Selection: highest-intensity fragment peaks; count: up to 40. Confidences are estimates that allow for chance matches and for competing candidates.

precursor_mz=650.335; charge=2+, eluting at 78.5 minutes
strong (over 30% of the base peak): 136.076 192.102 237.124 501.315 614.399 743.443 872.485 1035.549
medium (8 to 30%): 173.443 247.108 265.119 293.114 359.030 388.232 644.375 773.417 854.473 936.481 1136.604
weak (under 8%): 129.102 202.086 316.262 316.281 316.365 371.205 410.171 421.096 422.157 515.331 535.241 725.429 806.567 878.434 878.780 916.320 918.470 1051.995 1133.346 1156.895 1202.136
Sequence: YTYEELLNRV
Confidence: 0.99
Not ruled out: none in contention
Mods: none; Matched intensity: 77%; Backbone bonds with an ion: 7 of 9; Protein match: Eukaryotic translation initiation factor 2 subunit 2 (EIF2S2, P20042); Protein's organism: Homo sapiens; Residues the ladder does not order: N8-V10
Annotation: 136.076 (imm(Y)); 237.124 (a2); 247.108 (b2-H2O); 265.119 (b2); 293.114 (int(YE)); 371.205 (y3-NH3); 388.232 (y3); 410.171 (b3-H2O); 422.157 (int(YEE)); 501.315 (y4); 535.241 (int(YEEL)); 614.399 (y5); 725.429 (y6-H2O); 743.443 (y6); 854.473 (y7-H2O); 872.485 (y7); 1035.549 (y8); 1136.604 (y9)

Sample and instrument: The sample analysed here came from Homo sapiens. The peptides under study were measured in the absence of a protease digestion step. The mass spectrometer was Orbitrap Fusion.